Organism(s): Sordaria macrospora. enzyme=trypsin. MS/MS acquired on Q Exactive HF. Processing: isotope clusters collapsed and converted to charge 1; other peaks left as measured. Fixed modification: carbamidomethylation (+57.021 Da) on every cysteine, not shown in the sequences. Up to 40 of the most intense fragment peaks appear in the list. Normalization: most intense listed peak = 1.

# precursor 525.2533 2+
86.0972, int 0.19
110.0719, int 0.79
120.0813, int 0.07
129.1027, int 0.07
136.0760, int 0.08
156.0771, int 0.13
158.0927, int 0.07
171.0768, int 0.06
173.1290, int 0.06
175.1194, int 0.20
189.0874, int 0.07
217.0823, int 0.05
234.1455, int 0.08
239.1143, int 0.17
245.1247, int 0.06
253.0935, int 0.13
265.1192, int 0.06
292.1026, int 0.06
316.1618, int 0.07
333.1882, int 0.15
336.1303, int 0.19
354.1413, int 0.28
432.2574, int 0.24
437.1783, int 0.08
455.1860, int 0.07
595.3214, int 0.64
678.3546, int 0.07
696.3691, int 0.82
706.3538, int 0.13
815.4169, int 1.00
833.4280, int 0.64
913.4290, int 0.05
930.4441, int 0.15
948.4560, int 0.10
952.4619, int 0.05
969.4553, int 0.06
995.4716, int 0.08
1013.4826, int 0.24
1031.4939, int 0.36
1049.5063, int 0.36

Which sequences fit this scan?
1) TDHTYVASR: very high, 99%

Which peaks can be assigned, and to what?
  815.4169 y_7-H2O
  696.3691 y_6
  110.0719 immonium H
  833.4280 y_7
  595.3214 y_5
  1049.5063 prec
  354.1413 b_3
  432.2574 y_4
  175.1194 y_1
  336.1303 b_3-H2O
  239.1143 internal HT
  333.1882 y_3
  930.4441 y_8-H2O
  253.0935 internal DH
  948.4560 y_8
  437.1783 b_4-H2O
  136.0760 immonium Y
  678.3546 y_6-H2O
  455.1860 b_4
  316.1618 y_3-NH3
  189.0874 a_2
  158.0927 y_1-NH3
  265.1192 internal TY
  245.1247 y_2-NH3
  217.0823 b_2

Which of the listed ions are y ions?
y1, y3, y4, y5, y6, y7 and y8.

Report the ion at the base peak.
m/z 815.4169 is y_7-H2O: the last 7 residues (HTYVASR), charge 1+ after loss of water.

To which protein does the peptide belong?
BCAS2 protein (SMACR_03234, A0A8S8ZWN6), residues 123 to 131.